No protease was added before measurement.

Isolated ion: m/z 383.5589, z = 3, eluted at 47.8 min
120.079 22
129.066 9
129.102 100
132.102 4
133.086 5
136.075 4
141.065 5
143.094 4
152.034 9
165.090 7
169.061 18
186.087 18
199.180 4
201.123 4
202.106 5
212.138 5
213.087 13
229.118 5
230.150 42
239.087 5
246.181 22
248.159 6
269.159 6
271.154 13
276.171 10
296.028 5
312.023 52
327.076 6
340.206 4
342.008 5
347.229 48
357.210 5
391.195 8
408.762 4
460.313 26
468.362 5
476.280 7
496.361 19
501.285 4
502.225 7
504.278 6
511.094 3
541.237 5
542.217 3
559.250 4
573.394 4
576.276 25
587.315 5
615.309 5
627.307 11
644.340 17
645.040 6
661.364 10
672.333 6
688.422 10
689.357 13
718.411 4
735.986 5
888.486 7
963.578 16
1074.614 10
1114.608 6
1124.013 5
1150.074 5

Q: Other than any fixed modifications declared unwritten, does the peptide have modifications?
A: No, none to report.

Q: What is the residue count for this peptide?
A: It has 10 residues.

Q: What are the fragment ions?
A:
* 246.181 = y2
* 347.229 = y3
* 460.313 = y4
* 573.394 = y5
* 688.422 = y6
* 408.762 = y7(2+)
* 963.578 = y8
* 186.087 = b2
* 576.276 = b5
* 689.357 = b6
* 1074.614 = y9-NH3
* 169.061 = b2-NH3
* 559.250 = b5-NH3
* 672.333 = b6-NH3
* 661.364 = a6
* 357.210 = int(KDI)
* 391.195 = int(FKD)
* 504.278 = int(FKDI)
* 120.079 = imm F

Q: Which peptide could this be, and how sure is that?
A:
- GQFKDIITKV (confidence 99%)

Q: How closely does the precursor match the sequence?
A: The error is -4.6 ppm relative to the theoretical m/z of 383.5606.

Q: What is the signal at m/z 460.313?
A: mz=460.313; ion=y4; description=the last 4 residues (ITKV), charge 1+